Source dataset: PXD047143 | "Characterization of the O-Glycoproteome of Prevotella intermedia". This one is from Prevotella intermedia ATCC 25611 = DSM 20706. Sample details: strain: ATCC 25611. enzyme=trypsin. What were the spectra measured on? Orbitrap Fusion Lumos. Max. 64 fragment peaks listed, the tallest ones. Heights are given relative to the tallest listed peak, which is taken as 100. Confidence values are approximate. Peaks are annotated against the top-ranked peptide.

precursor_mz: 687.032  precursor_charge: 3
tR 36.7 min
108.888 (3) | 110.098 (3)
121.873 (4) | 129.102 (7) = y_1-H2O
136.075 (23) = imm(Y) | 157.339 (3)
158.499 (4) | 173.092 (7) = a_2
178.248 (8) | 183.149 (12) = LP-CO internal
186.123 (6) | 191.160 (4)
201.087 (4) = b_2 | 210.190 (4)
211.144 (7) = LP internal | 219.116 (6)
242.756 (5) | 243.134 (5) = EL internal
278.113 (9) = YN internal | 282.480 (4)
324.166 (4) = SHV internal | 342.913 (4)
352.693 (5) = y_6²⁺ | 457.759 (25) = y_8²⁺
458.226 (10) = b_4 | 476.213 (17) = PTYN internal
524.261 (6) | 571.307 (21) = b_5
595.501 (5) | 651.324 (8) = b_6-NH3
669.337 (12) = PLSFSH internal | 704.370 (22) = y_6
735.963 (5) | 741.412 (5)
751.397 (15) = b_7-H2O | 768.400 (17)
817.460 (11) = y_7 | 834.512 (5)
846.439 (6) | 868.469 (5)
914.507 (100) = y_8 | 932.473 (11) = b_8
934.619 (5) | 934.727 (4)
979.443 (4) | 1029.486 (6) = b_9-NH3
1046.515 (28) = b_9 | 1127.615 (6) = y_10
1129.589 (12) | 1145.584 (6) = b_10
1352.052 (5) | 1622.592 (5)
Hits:
* AEKELPTYNVPLSFSHVK	probable, 90%
Formula: C95H147N23O28 | Theoretical neutral mass: 2058.0786 Da | Matched intensity: 72% | Bond coverage: 8 of 17 | Neutral mass: 2058.074 Da | Residues the ladder does not order: A1-E2, K3-E4, P6-Y8, S13-K18